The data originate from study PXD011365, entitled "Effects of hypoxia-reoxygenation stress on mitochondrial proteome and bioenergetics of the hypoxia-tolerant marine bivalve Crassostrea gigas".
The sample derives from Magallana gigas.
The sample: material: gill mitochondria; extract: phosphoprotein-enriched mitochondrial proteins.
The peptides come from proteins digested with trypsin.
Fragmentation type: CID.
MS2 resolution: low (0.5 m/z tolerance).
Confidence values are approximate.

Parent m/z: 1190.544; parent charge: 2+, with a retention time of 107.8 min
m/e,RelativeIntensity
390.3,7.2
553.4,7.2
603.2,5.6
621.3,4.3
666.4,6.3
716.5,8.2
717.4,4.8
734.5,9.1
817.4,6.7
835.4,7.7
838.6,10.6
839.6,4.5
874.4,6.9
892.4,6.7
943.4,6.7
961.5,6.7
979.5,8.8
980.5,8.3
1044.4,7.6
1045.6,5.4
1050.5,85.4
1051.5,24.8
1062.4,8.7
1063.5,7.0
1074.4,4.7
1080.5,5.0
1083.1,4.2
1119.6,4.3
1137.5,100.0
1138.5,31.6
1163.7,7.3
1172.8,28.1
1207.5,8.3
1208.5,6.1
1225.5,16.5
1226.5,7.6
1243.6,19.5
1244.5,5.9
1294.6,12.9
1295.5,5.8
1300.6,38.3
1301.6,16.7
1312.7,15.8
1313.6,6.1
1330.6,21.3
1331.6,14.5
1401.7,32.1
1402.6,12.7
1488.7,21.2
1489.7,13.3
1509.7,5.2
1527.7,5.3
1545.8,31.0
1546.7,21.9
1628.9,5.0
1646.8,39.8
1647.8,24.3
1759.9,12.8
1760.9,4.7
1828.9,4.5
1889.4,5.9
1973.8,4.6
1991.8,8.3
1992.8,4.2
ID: TDQFEITGSTYSPDGDLYVGSK
Certainty: 99%
Modifications: none
Calculated monoisotopic mass: 2379.0754 Da
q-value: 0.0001
Order not fixed by the main ion series: T1-E5, P13-D14, G15-D16, V19-K22
Annotated peaks: 390.3 [y4] | 553.4 [y5] | 666.4 [y6] | 838.6 [y8] | 1050.5 [y10] | 1137.5 [y11] | 1300.6 [y12] | 1401.7 [y13] | 1488.7 [y14] | 1545.8 [y15] | 1646.8 [y16] | 1759.9 [y17] | 621.3 [b5] | 734.5 [b6] | 835.4 [b7] | 892.4 [b8] | 979.5 [b9] | 1080.5 [b10] | 1243.6 [b11] | 1330.6 [b12] | 1119.6 [y11-H2O] | 1527.7 [y15-H2O] | 1628.9 [y16-H2O] | 603.2 [b5-H2O] | 716.5 [b6-H2O] | 817.4 [b7-H2O] | 874.4 [b8-H2O] | 961.5 [b9-H2O] | 1062.4 [b10-H2O] | 1225.5 [b11-H2O] | 1312.7 [b12-H2O] | 1973.8 [b18-NH3] | 839.6 [y8 iso1] | 1051.5 [y10 iso1] | 1138.5 [y11 iso1] | 1244.5 [b11 iso1] | 1301.6 [y12 iso1] | 1331.6 [b12 iso1] | 1402.6 [y13 iso1] | 1489.7 [y14 iso1] | 1546.7 [y15 iso1] | 1647.8 [y16 iso1] | 1760.9 [y17 iso1]